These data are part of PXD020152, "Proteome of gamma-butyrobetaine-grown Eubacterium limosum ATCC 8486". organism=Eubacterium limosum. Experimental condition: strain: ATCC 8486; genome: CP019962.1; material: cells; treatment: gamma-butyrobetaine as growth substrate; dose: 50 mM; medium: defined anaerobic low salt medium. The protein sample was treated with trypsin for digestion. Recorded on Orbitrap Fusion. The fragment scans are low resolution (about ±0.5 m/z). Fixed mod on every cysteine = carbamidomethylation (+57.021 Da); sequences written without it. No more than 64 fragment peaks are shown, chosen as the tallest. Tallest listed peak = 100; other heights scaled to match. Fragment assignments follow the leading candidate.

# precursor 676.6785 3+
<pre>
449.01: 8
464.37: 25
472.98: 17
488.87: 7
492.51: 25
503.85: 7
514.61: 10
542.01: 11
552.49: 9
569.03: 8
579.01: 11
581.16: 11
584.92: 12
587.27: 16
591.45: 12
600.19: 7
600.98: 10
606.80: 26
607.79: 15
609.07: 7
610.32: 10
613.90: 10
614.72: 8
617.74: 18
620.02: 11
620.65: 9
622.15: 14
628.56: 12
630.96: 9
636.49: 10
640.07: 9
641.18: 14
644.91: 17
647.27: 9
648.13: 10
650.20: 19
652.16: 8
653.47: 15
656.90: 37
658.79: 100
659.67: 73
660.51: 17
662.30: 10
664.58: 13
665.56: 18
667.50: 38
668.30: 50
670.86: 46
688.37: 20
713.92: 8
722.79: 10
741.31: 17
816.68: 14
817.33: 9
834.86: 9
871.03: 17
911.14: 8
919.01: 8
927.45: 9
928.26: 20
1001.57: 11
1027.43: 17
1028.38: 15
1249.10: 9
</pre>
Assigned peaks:
587.27: y5
688.37: y6 +T
1001.57: y9 +GQQ
449.01: b4
928.26: b9
1027.43: b10 +V
606.80: b12²⁺ +GQ
871.03: b17²⁺
927.45: b18²⁺ or y8-NH3
Call: GYDLHVDGAVGQQTDLAIR
Match confidence: secure
PTMs: none | Cleavages seen: 7 of 18 | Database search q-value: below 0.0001 | Observed mass: 2027.014 Da | Order not shown by the fragments: G1-L4, H5-A9, G11-Q12, D15-A17, I18-R19